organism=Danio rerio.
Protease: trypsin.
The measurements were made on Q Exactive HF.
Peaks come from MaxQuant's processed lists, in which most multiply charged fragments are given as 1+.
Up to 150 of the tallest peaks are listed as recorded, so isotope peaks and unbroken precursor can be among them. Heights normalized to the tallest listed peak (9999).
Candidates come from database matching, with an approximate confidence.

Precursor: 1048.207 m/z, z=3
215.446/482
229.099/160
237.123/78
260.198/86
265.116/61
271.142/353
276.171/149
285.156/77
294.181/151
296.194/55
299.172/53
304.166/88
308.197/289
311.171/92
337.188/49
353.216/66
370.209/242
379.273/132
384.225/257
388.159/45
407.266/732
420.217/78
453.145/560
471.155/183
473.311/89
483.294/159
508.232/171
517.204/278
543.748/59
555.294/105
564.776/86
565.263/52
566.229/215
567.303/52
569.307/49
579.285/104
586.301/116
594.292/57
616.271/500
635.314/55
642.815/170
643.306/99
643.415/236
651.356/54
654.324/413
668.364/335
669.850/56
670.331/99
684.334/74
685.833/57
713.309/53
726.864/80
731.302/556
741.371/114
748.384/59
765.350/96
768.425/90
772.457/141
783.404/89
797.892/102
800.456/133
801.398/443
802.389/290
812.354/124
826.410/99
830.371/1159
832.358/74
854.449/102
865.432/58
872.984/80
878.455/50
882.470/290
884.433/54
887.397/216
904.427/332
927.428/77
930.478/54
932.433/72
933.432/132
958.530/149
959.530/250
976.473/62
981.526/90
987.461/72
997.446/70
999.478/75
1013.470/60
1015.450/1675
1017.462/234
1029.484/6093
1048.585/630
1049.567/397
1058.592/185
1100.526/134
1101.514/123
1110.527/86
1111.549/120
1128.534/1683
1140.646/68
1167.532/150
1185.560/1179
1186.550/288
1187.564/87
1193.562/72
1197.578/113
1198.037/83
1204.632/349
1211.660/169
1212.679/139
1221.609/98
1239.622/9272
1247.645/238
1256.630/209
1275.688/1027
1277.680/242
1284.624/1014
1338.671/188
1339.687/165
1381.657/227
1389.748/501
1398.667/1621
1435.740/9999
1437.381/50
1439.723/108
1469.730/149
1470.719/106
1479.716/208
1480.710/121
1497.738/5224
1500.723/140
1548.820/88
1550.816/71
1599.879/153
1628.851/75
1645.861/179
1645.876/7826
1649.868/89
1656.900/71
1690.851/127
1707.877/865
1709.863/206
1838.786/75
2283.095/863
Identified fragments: 420.217: y_4, 654.324: y_6 +SF, 801.398: y_7 +F, 932.433: y_8 +M, 1029.484: y_9 +P, 1239.622: y_11 +PL, 1338.671: y_12 +V, 669.850: y_12(2+), 1435.740: y_13 +P, 1548.820: y_14 +I, 1645.876: y_15 +P, 872.984: y_16(2+) +V, 388.159: b_3 +YSH, 517.204: b_4 +E, 616.271: b_5 +V, 731.302: b_6 +D, 830.371: b_7 +V, 887.397: b_8 +G, 1015.450: b_9 +Q, 508.232: b_9(2+), 1128.534: b_10 +I, 564.776: b_10(2+), 1185.560: b_11 +G, 1284.624: b_12 +V, 642.815: b_12(2+), 1398.667: b_13 +N, 1497.738: b_14 +V, 797.892: b_15(2+) +P, 1707.877: b_16 +I, 854.449: b_16(2+), 1221.609: y_11-H2O, 1628.851: y_15-NH3, 812.354: b_7-H2O, 997.446: b_9-H2O, 1110.527: b_10-H2O, 1167.532: b_11-H2O, 1381.657: b_13-NH3, 1479.716: b_14-H2O, 1690.851: b_16-NH3, 987.461: a_9, 1256.630: a_12, 229.099: PM internal, 271.142: GVN internal, 285.156: VGQ internal, 294.181: PVP internal, 299.172: GQI internal, 308.197: PIP internal, 311.171: NVP internal, 370.209: GVNV internal, 384.225: IGVN internal, 407.266: VPIP internal, 1480.710: b_14-H2O M+1
Best hit: YSHEVDVGQIGVNVPIPVPLPMFSFTGSR
Reliability: very high
Modifications: none
Calculated monoisotopic mass: 3141.5957 Da
Share of listed intensity explained: 79%
Protein: Methylmalonate-semialdehyde/malonate-semialdehyde dehydrogenase [acylating], mitochondrial (aldh6a1, Q6DHT4)
Organism: Danio rerio
Observed mass: 3141.599 Da
Order not fixed by the main ion series: Y1-H3, P19-L20, S24-F25, T26-R29